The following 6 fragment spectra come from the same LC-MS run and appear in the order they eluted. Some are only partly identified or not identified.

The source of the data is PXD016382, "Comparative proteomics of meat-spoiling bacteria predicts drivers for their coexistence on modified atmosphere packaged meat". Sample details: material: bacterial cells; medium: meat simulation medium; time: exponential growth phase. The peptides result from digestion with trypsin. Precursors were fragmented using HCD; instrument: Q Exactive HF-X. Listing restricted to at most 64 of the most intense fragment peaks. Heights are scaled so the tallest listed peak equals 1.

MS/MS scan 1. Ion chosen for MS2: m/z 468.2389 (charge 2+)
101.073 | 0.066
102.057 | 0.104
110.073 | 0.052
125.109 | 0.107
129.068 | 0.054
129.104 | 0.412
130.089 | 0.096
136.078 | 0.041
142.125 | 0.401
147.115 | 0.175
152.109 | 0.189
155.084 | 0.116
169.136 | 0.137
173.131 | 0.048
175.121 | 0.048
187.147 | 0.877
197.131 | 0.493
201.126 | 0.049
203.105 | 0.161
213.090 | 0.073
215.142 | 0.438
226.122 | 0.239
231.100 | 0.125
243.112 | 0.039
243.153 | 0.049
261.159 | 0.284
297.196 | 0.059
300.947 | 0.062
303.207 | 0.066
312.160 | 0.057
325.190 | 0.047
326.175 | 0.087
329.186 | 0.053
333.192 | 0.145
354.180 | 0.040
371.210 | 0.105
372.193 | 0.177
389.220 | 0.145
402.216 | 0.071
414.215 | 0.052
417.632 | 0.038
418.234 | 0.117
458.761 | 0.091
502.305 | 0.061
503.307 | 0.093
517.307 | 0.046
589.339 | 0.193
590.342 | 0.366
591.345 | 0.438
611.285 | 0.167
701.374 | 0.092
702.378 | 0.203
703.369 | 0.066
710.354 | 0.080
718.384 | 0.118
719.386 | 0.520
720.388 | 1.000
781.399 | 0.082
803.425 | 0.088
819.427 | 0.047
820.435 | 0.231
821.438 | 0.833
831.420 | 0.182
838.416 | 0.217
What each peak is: 175.121: y1, 333.192: y3, 611.285: y5, 710.354: y6, 781.399: y7, 838.416: y8, 155.084: b2, 226.122: b3, 325.190: b4, 297.196: a4, 136.078: immonium Y
Possible sequences:
1. PGAVYDGTR, 0.85
Formula: C40H62N12O14
Calculated mass: 934.4508 Da
Precursor mass error: +13.2 ppm
Explained intensity: 11%
Bonds covered: 6 of 8
Protein: RNA polymerase factor sigma-54 (rpoN, A0AAW9K617)
Protein positions: 229-237

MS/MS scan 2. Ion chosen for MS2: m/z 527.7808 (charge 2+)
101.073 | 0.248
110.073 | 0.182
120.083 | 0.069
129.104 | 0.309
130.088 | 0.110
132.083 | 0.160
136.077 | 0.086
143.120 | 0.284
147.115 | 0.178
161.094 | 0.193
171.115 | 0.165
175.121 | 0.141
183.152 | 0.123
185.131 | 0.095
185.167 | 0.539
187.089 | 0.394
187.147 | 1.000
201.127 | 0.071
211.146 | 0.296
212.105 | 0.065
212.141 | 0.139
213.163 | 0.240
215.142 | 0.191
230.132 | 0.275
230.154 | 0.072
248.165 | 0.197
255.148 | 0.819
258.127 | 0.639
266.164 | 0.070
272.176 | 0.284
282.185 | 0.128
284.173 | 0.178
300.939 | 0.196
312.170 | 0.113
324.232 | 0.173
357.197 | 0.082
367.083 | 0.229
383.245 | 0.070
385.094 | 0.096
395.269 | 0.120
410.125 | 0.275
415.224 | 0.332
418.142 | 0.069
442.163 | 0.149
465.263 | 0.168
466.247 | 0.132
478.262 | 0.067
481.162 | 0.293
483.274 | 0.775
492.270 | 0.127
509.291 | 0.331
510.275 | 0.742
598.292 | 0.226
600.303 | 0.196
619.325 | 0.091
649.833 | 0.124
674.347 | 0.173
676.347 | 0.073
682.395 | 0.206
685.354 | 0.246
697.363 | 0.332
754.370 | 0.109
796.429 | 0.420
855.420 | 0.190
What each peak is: 147.115: y1, 598.292: y5, 697.363: y6, 796.429: y7, 258.127: b2, 357.197: b3, 129.104: y1-H2O, 130.088: y1-NH3, 230.132: a2, 136.077: immonium Y
Possible sequences:
1. AWVVSNYSK at M+1, 0.98
Formula: C49H72N12O14
Calculated mass: 1052.5291 Da
Explained intensity: 18%
Bonds covered: 4 of 8
Protein: Maltodextrin-binding protein (RAK27_08035, A0AAW9JVF5)
Protein positions: 307-315

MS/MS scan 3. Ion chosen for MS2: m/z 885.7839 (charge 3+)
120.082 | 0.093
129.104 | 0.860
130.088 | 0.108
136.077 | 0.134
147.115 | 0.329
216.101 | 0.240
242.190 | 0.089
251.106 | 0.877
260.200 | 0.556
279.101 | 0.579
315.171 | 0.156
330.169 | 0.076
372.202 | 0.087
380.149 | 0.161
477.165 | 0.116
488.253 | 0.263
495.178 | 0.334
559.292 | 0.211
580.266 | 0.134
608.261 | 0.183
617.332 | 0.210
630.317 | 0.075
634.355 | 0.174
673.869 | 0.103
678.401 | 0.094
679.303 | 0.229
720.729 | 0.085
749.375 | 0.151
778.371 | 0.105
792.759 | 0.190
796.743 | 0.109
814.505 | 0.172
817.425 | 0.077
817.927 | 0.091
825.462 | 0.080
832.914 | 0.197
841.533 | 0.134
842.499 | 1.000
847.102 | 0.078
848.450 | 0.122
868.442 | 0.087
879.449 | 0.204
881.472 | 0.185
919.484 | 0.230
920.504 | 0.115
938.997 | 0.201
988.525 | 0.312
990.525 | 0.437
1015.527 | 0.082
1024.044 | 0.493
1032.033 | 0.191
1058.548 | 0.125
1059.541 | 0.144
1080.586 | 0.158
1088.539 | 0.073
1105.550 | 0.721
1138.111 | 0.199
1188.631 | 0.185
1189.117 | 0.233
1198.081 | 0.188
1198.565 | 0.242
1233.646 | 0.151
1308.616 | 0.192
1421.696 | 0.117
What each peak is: 147.115: y1, 260.200: y2, 749.375: y7, 848.450: y8, 919.484: y9, 990.525: y10, 1105.550: y11, 1233.646: y12, 617.332: y12++, 673.869: y13++, 817.425: y16++, 881.472: y17++, 938.997: y18++, 988.525: y19++, 1024.044: y20++, 1080.586: y21++, 1188.631: y23++, 847.102: y24+++, 279.101: b2, 380.149: b3, 495.178: b4, 608.261: b5, 679.303: b6, 778.371: b7, 1308.616: b12, 1421.696: b13, 832.914: b15++, 868.442: b16++, 1198.081: b23++, 129.104: y1-H2O, 130.088: y1-NH3, 242.190: y2-H2O, 1015.527: y20-NH3++, 477.165: b4-H2O, 1088.539: b21-NH3++, 251.106: a2, 580.266: a5, 879.449: prec-H2O+++, 315.171: int(KN(deam)A), 330.169: int(TDL), 136.077: immonium Y, 817.927: y16++ iso1
Possible sequences:
1. DYTDLAVDKGTEIKN(deam)AAVDATSDIK at M+1, 0.90
Formula: C113H184N28O45
Calculated mass: 2653.2970 Da
Explained intensity: 70%
Bonds covered: 18 of 24
Protein: YtxH domain-containing protein (RAK27_06805, A0AAW9K207)
Protein positions: 50-74

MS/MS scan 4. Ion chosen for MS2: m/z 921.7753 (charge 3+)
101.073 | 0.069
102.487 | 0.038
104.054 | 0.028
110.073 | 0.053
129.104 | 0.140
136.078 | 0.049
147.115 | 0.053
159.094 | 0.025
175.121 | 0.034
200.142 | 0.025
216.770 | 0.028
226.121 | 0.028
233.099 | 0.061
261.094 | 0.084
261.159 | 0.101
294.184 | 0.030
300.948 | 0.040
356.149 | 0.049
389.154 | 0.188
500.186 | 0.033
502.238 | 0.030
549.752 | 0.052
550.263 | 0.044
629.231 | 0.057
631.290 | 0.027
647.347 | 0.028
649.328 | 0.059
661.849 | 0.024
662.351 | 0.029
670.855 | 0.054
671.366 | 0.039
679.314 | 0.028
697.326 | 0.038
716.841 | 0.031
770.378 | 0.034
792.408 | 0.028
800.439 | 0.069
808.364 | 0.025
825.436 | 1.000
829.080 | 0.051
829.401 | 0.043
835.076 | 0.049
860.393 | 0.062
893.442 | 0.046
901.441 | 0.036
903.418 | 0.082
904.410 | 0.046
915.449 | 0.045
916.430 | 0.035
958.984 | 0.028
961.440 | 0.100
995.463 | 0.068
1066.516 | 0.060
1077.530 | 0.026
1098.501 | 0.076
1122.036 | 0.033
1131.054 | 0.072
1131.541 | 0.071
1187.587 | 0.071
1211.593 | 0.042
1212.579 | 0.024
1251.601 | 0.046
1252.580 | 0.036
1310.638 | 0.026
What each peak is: 147.115: y1, 261.159: y2, 697.326: y6, 860.393: y7, 961.440: y8, 1098.501: y9, 549.752: y9++, 1211.593: y10, 1310.638: y11, 1066.516: y17++, 1131.054: y18++, 1187.587: y19++, 1251.601: y20++, 261.094: b2, 389.154: b3, 502.238: b4, 631.290: b5, 901.441: b14++, 129.104: y1-H2O, 679.314: y6-H2O, 1122.036: y18-H2O++, 233.099: a2, 915.449: prec-H2O+++, 101.073: immonium Q, 104.054: immonium M, 110.073: immonium H, 136.078: immonium Y, 159.094: immonium W
Possible sequences:
1. MEQIESEKQWYVLHTYSGYENK at M+1, 0.99
Formula: C124H180N30O40S
Calculated mass: 2761.2694 Da
Explained intensity: 41%
Bonds covered: 12 of 21
Protein: Transcription termination/antitermination protein NusG (nusG, A0AAW9JSK5)
Protein positions: 1-22

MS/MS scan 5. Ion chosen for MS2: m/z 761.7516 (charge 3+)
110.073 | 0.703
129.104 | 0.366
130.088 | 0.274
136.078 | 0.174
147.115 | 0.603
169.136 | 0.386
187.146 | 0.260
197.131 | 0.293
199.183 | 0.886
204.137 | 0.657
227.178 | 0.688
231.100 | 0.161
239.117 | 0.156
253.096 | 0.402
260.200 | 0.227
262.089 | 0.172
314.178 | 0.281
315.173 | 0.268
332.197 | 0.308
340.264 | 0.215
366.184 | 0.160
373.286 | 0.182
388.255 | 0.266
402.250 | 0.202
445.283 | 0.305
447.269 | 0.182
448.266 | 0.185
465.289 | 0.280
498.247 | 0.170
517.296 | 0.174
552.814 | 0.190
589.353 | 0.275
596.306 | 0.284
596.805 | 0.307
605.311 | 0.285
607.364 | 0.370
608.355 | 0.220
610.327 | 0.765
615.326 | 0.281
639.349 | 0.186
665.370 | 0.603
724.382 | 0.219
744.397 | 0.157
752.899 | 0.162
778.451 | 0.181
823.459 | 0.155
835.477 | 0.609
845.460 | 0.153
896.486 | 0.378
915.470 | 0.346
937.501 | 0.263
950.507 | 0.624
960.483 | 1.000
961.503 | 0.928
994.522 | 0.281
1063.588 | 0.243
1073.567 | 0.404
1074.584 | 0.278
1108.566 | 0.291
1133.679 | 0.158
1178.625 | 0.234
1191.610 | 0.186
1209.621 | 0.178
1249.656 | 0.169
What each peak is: 147.115: y1, 204.137: y2, 332.197: y3, 445.283: y4, 665.370: y6, 778.451: y7, 835.477: y8, 950.507: y9, 1063.588: y10, 1178.625: y11, 1249.656: y12, 253.096: b2, 366.184: b3, 607.364: b5, 402.250: b7++, 517.296: b9++, 552.814: b10++, 610.327: b11++, 724.382: b13++, 752.899: b14++, 129.104: y1-H2O, 130.088: y1-NH3, 315.173: y3-NH3, 589.353: b5-H2O, 169.136: int(PV-CO), 197.131: int(PV), 231.100: int(TE), 447.269: int(LGYL), 110.073: immonium H, 136.078: immonium Y
Possible sequences:
1. HDIKIPVTEADLDGLGYLQGK at M+1, 0.99
Formula: C102H164N26O33
Calculated mass: 2281.1954 Da
Explained intensity: 49%
Bonds covered: 15 of 20
Protein: Glucose-6-phosphate isomerase (pgi, A0AAW9K0W1)
Protein positions: 336-356

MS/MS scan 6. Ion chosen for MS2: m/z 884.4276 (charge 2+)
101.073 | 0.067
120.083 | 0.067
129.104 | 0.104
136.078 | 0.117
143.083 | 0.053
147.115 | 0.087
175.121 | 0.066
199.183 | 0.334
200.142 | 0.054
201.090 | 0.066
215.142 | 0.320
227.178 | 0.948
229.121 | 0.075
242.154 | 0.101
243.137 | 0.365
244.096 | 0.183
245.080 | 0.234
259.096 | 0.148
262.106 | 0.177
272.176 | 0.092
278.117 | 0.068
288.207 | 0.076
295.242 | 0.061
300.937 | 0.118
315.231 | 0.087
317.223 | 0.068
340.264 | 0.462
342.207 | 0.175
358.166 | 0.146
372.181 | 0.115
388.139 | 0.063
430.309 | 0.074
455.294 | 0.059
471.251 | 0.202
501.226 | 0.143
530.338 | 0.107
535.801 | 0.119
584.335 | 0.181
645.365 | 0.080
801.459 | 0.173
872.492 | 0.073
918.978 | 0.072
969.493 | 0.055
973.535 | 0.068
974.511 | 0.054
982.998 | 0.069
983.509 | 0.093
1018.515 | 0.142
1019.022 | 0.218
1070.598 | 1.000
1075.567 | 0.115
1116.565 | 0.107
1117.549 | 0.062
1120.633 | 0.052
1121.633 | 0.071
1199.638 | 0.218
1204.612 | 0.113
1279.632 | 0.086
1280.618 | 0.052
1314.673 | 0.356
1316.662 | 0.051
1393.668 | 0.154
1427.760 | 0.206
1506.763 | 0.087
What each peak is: 262.106: y2, 143.083: b2, 969.493: b9, 1116.565: b10, 1279.632: b11, 1393.668: b12, 1506.763: b13, 244.096: y2-H2O, 245.080: y2-NH3, 358.166: y3-NH3, 101.073: immonium Q, 120.083: immonium F, 136.078: immonium Y
Possible sequences:
1. AALDFLNHSFYNLQD, 0.80